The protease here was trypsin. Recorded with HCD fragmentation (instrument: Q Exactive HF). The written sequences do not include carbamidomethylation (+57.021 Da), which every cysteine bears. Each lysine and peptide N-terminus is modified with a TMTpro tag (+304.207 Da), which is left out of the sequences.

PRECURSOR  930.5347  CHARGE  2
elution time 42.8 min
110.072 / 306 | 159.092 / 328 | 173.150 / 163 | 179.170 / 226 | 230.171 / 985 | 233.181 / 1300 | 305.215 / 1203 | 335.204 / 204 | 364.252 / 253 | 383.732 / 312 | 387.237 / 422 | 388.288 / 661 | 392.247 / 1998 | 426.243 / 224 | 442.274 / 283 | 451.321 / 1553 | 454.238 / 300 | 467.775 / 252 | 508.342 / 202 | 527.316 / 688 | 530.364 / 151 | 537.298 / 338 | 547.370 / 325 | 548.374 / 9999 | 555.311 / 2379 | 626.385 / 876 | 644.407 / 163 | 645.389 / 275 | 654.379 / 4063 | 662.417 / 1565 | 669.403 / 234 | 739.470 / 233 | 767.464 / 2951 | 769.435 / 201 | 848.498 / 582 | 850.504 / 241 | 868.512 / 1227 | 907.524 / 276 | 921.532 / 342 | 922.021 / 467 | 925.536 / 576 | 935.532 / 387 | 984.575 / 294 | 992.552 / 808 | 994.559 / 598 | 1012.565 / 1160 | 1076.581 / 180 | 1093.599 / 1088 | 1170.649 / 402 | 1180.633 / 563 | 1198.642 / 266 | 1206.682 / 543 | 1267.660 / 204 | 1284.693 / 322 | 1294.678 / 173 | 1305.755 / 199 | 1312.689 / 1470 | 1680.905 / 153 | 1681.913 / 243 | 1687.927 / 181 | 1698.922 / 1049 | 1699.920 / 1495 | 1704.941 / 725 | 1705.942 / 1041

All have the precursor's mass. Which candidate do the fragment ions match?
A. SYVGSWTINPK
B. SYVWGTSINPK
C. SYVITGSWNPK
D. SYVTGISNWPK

Answer C: SYVITGSWNPK.

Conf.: near certain, 99%
Peaks accounted for: 159.09 = imm W; 305.22 = whole tag; 364.25 = a1; 392.25 = b1; 451.32 = y1; 527.32 = a2; 530.36 = y2-H2O; 537.30 = b2-H2O; 548.37 = y2; 555.31 = b2; 626.39 = a3; 644.41 = y3-H2O; 645.39 = y3-NH3; 654.38 = b3; 662.42 = y3; 739.47 = a4; 767.46 = b4; 848.50 = y4; 850.50 = b5-H2O; 868.51 = b5; 907.52 = b6-H2O; 921.53 = prec-H2O²⁺; 922.02 = prec-NH3²⁺; 925.54 = b6; 935.53 = y5; 984.58 = a7; 992.55 = y6; 994.56 = b7-H2O; 1012.57 = b7; 1076.58 = y7-NH3; 1093.60 = y7; 1170.65 = a8; 1180.63 = b8-H2O; 1198.64 = b8; 1206.68 = y8; 1284.69 = a9; 1294.68 = b9-H2O; 1305.76 = y9; 1312.69 = b9